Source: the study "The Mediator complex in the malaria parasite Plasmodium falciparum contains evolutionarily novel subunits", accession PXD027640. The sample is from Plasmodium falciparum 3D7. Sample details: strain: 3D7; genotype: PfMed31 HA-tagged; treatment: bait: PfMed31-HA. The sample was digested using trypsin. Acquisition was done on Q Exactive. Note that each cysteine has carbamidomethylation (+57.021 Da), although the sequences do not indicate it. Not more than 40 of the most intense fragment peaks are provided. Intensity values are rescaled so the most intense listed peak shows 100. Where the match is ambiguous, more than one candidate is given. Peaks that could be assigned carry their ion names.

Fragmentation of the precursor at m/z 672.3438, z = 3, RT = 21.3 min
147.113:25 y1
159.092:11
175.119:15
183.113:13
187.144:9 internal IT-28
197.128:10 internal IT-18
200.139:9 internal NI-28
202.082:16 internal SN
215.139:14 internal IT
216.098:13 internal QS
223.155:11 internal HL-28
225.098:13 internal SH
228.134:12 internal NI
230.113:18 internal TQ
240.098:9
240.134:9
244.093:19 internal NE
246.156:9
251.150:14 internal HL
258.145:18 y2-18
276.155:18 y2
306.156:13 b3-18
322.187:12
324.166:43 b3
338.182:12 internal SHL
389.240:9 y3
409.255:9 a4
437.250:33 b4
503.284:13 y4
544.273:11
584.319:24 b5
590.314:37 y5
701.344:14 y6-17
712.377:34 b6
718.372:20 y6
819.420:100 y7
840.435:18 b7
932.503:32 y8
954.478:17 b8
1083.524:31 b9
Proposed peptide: VSHLFQQNEITQSNIEK
Assignment confidence: confident
Other possibilities: nothing close
Molecular formula: C87H139N25O30 | Calculated monoisotopic mass: 2014.0120 Da | Mass error: -1.2 ppm | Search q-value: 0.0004 | Protein match: Ribosome assembly protein 4, putative (PF3D7_1146000, Q8IHQ8) | Protein's organism: Plasmodium falciparum | Measured neutral mass: 2014.010 Da | Residues whose order the peaks leave open: V1-H3